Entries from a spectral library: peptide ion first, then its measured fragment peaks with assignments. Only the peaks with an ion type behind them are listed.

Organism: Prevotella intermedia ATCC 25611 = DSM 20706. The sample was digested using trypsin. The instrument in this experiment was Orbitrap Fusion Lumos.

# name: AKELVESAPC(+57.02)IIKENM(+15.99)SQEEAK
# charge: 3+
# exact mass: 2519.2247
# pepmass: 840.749
[129.102,100] <y(1)-H2O>
[130.086,4] <y(1)-NH3>
[147.113,9] <y(1)>
[200.139,38] <b(2)>
[215.139,8] <EL-CO internal>
[218.150,16] <y(2)>
[229.118,7] <VE internal>
[243.134,13] <EL internal>
[258.091,18] <PC(+57.02) internal>
[311.172,12] <b(3)-H2O>
[329.182,34] <b(3)>
[342.203,9] <ELV internal>
[347.193,10] <y(3)>
[371.175,16] <PC(+57.02)I internal>
[414.271,6] <a(4)>
[442.267,18] <b(4)>
[470.298,5] <KELV internal>
[476.235,5] <y(4)>
[484.260,8] <PC(+57.02)II internal>
[513.340,5] <a(5)>
[541.335,9] <b(5)>
[604.294,4] <y(5)>
[691.325,9] <y(6)>
[814.902,15] <y(14)-CH4SO++>
[828.448,12] <b(8)>
[838.385,7] <y(14)-NH3++>
[846.901,31] <y(14)++>
[850.420,6] <y(15)-CH4SO++>
[882.422,8] <y(15)++>
[888.407,8] <y(8)-CH4SO>
[893.932,5] <y(16)-CH4SO++>
[925.936,10] <y(16)++>
[926.438,16] <y(16)++ M+1>
[952.407,8] <y(8)>
[958.457,11] <y(17)-CH4SO++>
[981.459,6] <y(17)-H2O++>
[990.458,17] <y(17)++>
[1007.994,9] <y(18)-CH4SO++>
[1017.447,13] <y(9)-CH4SO>
[1039.991,14] <y(18)++>
[1064.535,6] <y(19)-CH4SO++>
[1081.448,15] <y(9)>
[1085.526,4] <b(10)>
[1096.534,7] <y(19)++>
[1097.034,14] <y(19)++ M+1>
[1129.057,8] <y(20)-CH4SO++>
[1145.546,16] <y(10)-CH4SO>
[1161.056,8] <y(20)++>
[1161.557,13] <y(20)++ M+1>
[1209.544,20] <y(10)>
[1258.629,9] <y(11)-CH4SO>
[1322.624,11] <y(11)>
[1628.795,14] <y(14)-CH4SO>
[1692.796,13] <y(14)>
//
Certainty: very strong, 99%

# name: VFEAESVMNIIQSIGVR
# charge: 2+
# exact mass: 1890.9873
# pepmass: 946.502
[120.081,30] <Imm-F>
[175.119,33] <y(1)>
[219.149,43] <a(2)>
[247.145,32] <b(2)>
[277.118,20] <FE internal>
[331.210,31] <y(3)>
[348.155,15] <FEA internal>
[376.187,44] <b(3)>
[531.325,23] <y(5)>
[659.386,33] <y(6)>
[772.471,38] <y(7)>
[885.551,28] <y(8)>
[999.597,51] <y(9)>
[1130.636,100] <y(10)>
[1229.702,31] <y(11)>
[1316.738,65] <y(12)>
[1445.773,34] <y(13)>
[1645.864,15] <y(15)>
//
Certainty: very strong, 99%

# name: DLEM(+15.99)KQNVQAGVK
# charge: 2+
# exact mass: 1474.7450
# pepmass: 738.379
[101.070,4] <Imm-Q>
[129.102,45] <y(1)-H2O>
[130.086,17] <y(1)-NH3>
[147.113,39] <y(1)>
[201.123,53] <a(2)>
[229.118,42] <b(2)>
[246.181,6] <y(2)>
[276.138,9] <M(+15.99)K internal>
[303.203,25] <y(3)>
[358.161,29] <b(3)>
[374.240,26] <y(4)>
[486.285,16] <y(9)++>
[502.299,21] <y(5)>
[505.197,9] <b(4)>
[527.805,23] <y(10)-CH4SO++>
[559.803,21] <y(10)++>
[569.292,6] <b(5)-CH4SO>
[592.325,13] <y(11)-CH4SO++>
[601.369,16] <y(6)>
[615.320,7] <y(11)-H2O++>
[624.323,11] <y(11)++>
[706.381,100] <p-CH4SO++>
[715.412,26] <y(7)>
[761.348,8] <b(6)>
[826.445,12] <y(8)-NH3>
[843.468,51] <y(8)>
[910.467,8] <b(8)-CH4SO>
[971.563,30] <y(9)>
[974.460,6] <b(8)>
[1054.604,19] <y(10)-CH4SO>
[1183.648,8] <y(11)-CH4SO>
//
Certainty: very strong, 99%

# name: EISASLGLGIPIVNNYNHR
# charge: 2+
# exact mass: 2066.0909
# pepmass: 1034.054
[159.076,2] <SA internal>
[175.119,9] <y(1)>
[211.144,2] <IP internal>
[215.139,7] <a(2)>
[228.098,4] <SAS-H2O internal>
[228.135,2] <GLG internal>
[243.134,4] <b(2)>
[246.109,3] <SAS internal>
[258.145,2] <SLG internal>
[312.156,9] <b(3)-H2O>
[312.178,4] <y(2)>
[330.167,4] <b(3)>
[341.219,2] <LGLG internal>
[383.193,5] <b(4)-H2O>
[409.194,2] <y(3)-NH3>
[426.222,2] <y(3)>
[470.225,7] <b(5)-H2O>
[488.237,3] <b(5)>
[563.792,4] <y(9)++>
[589.285,2] <y(4)>
[640.331,5] <b(7)-H2O>
[658.343,4] <b(7)>
[686.301,2] <y(5)-NH3>
[703.330,3] <y(5)>
[800.345,3] <y(6)-NH3>
[810.437,4] <b(9)-H2O>
[817.371,9] <y(6)>
[828.448,2] <b(9)>
[899.414,2] <y(7)-NH3>
[916.440,8] <y(7)>
[1029.525,2] <y(8)>
[1109.553,13] <y(9)-NH3>
[1126.577,100] <y(9)>
[1239.661,8] <y(10)>
[1279.658,3] <y(11)-NH3>
[1296.683,31] <y(11)>
[1409.768,8] <y(12)>
[1449.770,3] <y(13)-NH3>
[1466.788,21] <y(13)>
[1579.869,5] <y(14)>
[1666.904,4] <y(15)>
//
Certainty: very strong, 99%

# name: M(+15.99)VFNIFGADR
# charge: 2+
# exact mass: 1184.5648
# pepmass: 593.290
[86.096,2] <Imm-L/I>
[120.080,12] <Imm-F>
[158.092,2] <y(1)-NH3>
[175.119,23] <y(1)>
[183.113,5] <b(2)-CH4SO>
[200.139,1] <NI-CO internal>
[219.116,100] <a(2)>
[228.134,2] <NI internal>
[247.111,32] <b(2)>
[262.118,10] <FN internal>
[273.119,3] <y(2)-NH3>
[290.146,3] <y(2)>
[330.181,9] <b(3)-CH4SO>
[361.184,3] <y(3)>
[375.202,5] <FNI internal>
[376.169,2] <b(3)-H2O>
[391.161,2] <FGAD internal>
[394.179,14] <b(3)>
[401.178,4] <y(4)-NH3>
[418.204,23] <y(4)>
[444.224,2] <b(4)-CH4SO>
[480.228,2] <a(4)>
[508.222,5] <b(4)>
[548.247,5] <y(5)-NH3>
[561.290,1] <p-CH4SO++>
[565.273,50] <y(5)>
[621.307,3] <b(5)>
[678.357,18] <y(6)>
[775.374,5] <y(7)-NH3>
[792.399,38] <y(7)>
[922.442,5] <y(8)-NH3>
[939.467,73] <y(8)>
[1038.534,6] <y(9)>
//
Certainty: very strong, 99%

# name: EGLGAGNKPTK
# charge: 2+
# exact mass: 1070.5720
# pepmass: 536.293
[84.081,11] <Imm-K-NH3>
[86.097,63] <Imm-L/I>
[102.055,5] <a(1)>
[129.067,7] <GA internal>
[129.103,44] <y(1)-H2O>
[130.087,14] <y(1)-NH3>
[143.119,14] <GL-CO internal>
[147.114,22] <y(1)>
[159.077,5] <a(2)>
[169.062,12] <b(2)-H2O>
[171.114,11] <GL internal>
[187.073,45] <b(2)>
[199.109,5] <PT internal>
[243.147,4] <NK internal>
[248.162,13] <y(2)>
[272.163,5] <a(3)>
[282.147,21] <b(3)-H2O>
[300.133,7] <GAGN internal>
[322.693,5] <y(6)++>
[327.206,5] <y(3)-H2O>
[339.169,38] <b(4)-H2O>
[345.216,44] <y(3)>
[358.211,10] <y(7)++>
[386.723,36] <y(8)++>
[410.209,6] <b(5)-H2O>
[443.265,21] <y(9)++>
[471.776,20] <y(10)++>
[473.313,9] <y(4)>
[527.292,63] <p-H2O++>
[587.357,6] <y(5)>
[644.378,62] <y(6)>
[715.416,32] <y(7)>
[755.415,7] <y(8)-NH3>
[772.438,100] <y(8)>
[885.521,8] <y(9)>
//
Certainty: very strong, 99%